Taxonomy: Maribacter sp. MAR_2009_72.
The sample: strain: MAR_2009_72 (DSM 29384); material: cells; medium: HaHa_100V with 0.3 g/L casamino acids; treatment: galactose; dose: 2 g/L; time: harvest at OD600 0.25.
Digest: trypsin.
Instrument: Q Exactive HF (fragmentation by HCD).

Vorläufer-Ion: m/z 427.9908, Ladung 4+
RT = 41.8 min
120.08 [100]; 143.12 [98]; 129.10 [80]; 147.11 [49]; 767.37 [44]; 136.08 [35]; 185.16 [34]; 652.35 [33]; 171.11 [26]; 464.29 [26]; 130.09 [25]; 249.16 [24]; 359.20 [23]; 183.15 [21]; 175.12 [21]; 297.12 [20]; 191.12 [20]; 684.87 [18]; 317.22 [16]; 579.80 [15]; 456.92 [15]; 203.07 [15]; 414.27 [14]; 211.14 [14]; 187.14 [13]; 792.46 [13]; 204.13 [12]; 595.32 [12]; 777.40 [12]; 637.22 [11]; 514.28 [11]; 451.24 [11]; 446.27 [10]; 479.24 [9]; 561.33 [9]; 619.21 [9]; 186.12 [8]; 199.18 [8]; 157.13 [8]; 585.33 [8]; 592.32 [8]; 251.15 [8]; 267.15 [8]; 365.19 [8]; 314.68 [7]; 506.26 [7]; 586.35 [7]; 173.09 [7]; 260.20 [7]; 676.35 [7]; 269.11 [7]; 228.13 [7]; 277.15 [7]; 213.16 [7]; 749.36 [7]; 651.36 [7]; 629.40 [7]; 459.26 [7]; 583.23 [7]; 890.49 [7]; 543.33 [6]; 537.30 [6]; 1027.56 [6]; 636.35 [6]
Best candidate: AVGLPIMHLDNTATKK, probability 99%
Chemical formula: C75H129N21O22S
Precursor mass error: -0.0 ppm
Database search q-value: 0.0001
Observed mass: 1707.934 Da
Peaks accounted for: 129.10 [y1-18]; 130.09 [y1-17]; 143.12 [a2]; 147.11 [y1]; 171.11 [b2]; 228.13 [b3]; 456.92 [y12^3]; 514.28 [y9^2]; 579.80 [y10^2]; 636.35 [y11^2]; 676.35 [y12-17^2]; 684.87 [y12^2]; 890.49 [y8]; 1027.56 [y9]